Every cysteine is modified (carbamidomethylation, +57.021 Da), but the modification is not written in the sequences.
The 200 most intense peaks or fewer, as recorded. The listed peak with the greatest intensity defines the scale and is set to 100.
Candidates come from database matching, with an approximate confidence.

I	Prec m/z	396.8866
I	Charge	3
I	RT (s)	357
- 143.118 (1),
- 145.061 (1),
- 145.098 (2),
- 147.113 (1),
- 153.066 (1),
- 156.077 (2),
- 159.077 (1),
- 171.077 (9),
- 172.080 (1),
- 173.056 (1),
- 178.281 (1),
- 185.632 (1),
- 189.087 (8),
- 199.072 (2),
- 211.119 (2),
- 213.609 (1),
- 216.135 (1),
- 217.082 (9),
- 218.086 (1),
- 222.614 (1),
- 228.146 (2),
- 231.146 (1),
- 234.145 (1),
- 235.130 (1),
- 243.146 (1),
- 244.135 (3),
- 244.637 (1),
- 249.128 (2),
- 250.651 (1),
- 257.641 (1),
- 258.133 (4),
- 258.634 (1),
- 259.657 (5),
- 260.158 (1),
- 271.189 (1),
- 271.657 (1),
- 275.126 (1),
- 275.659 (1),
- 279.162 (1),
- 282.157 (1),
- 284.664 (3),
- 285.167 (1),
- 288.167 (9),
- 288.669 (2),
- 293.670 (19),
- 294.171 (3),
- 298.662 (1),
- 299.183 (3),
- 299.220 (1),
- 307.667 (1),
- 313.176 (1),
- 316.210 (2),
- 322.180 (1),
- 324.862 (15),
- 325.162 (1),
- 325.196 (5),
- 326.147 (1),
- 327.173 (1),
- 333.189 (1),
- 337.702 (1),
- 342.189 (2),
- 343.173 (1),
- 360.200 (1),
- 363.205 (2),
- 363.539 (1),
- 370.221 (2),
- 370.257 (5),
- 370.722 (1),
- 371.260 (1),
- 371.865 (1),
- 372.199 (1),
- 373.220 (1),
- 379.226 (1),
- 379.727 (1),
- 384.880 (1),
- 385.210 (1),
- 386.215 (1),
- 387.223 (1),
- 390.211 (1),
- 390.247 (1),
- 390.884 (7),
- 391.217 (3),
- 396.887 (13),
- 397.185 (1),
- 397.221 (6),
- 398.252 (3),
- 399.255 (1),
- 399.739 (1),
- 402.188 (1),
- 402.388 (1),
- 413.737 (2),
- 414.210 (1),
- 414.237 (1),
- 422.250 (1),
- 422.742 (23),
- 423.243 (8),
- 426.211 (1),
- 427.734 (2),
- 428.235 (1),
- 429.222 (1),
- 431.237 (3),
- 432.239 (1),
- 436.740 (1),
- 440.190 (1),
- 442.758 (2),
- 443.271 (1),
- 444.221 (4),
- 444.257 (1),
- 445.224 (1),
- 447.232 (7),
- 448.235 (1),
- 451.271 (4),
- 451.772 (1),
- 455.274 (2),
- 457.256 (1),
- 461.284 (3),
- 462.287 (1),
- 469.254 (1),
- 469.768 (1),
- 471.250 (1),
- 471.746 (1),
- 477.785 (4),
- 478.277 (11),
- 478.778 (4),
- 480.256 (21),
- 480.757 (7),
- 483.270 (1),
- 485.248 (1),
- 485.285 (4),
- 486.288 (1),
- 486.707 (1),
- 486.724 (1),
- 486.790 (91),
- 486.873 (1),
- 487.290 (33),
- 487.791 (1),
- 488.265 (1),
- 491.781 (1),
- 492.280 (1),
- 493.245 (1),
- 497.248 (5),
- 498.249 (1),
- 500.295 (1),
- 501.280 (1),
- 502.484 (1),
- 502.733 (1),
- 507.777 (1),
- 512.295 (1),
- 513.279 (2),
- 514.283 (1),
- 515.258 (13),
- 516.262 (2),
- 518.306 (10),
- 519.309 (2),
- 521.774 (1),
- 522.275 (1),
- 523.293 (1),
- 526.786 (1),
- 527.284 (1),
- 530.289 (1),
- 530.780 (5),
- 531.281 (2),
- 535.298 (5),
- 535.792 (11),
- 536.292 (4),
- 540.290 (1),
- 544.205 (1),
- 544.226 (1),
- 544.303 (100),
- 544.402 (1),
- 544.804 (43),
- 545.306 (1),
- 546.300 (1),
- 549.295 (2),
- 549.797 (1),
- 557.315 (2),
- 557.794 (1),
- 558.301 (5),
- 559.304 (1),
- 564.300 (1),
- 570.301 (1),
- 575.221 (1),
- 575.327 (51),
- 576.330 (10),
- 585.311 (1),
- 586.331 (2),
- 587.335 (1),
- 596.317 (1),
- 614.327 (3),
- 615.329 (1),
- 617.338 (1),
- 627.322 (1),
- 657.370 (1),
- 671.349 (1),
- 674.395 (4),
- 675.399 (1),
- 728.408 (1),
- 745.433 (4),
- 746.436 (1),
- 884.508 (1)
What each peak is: 147.11 = y1+ | 234.15 = y2+ | 390.25 = y3+ | 461.28 = y4+ | 231.15 = y4++ | 518.31 = y5+ | 259.66 = y5++ | 575.33 = y6+ | 288.17 = y6++ | 674.40 = y7+ | 337.70 = y7++ | 745.43 = y8+ | 373.22 = y8++ | 451.27 = y9++ | 486.79 = y10++ | 324.86 = y10+++ | 544.30 = y11++ | 363.21 = y11+++ | 217.08 = b2+ | 444.22 = b4+ | 222.61 = b4++ | 515.26 = b5+ | 258.13 = b5++ | 614.33 = b6+ | 307.67 = b6++ | 671.35 = b7+ | 521.77 = b11++ | 216.14 = y2-H2O+ | 443.27 = y4-H2O+ | 444.26 = y4-NH3+ | 500.30 = y5-H2O+ | 501.28 = y5-NH3+ | 250.65 = y5-H2O++ | 557.32 = y6-H2O+ | 558.30 = y6-NH3+ | 279.16 = y6-H2O++ | 657.37 = y7-NH3+ | 728.41 = y8-NH3+ | 884.51 = y9-NH3+ | 442.76 = y9-NH3++ | 477.79 = y10-H2O++ | 478.28 = y10-NH3++ | 535.30 = y11-H2O++ | 535.79 = y11-NH3++ | 199.07 = b2-H2O+ | 426.21 = b4-H2O+ | 213.61 = b4-H2O++ | 497.25 = b5-H2O+ | 249.13 = b5-H2O++ | 596.32 = b6-H2O+ | 298.66 = b6-H2O++ | 327.17 = b7-H2O++ | 469.25 = b10-H2O++ | 189.09 = a2+ | 586.33 = a6+ | 390.88 = precursor-H2O+++ | 396.89 = precursor+++ | 228.15 = int(AR) | 285.17 = int(GAR) | 299.18 = int(ARA) | 342.19 = int(GGAR) | 343.17 = int(DAR) | 372.20 = int(GARS) | 398.25 = int(ARAV) | 414.21 = int(DARA) | 218.09 = b2+ isotope | 258.63 = b5++ isotope | 260.16 = y5++ isotope | 288.67 = y6++ isotope | 325.20 = y10+++ isotope | 363.54 = y11+++ isotope | 391.22 = precursor-H2O+++ isotope | 397.22 = precursor+++ isotope | 399.26 = int(ARAV) isotope | 445.22 = b4+ isotope | 451.77 = y9++ isotope | 462.29 = y4+ isotope | 478.78 = y10-NH3++ isotope | 487.29 = y10++ isotope | 487.79 = y10++ 2nd isotope | 498.25 = b5-H2O+ isotope | 516.26 = b5+ isotope | 519.31 = y5+ isotope | 522.28 = b11++ isotope | 536.29 = y11-NH3++ isotope | 544.80 = y11++ isotope | 545.31 = y11++ 2nd isotope | 559.30 = y6-NH3+ isotope | 576.33 = y6+ isotope | 587.34 = a6+ isotope | 615.33 = b6+ isotope | 675.40 = y7+ isotope | 746.44 = y8+ isotope
Ranking:
- TDARAVGGARSK, probability 0.99
Cleavages seen: 11 of 11
Protein's organism: Homo sapiens
Neutral mass: 1187.638 Da
Order not fixed by the main ion series: none

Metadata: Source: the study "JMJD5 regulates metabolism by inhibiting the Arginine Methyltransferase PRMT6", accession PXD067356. Species listed for the study: Homo sapiens and Mus musculus. The sample: genotype: JMJD5 catalytically dead mutant. Digested with trypsin. Data were collected with HCD fragmentation on Orbitrap Fusion Lumos.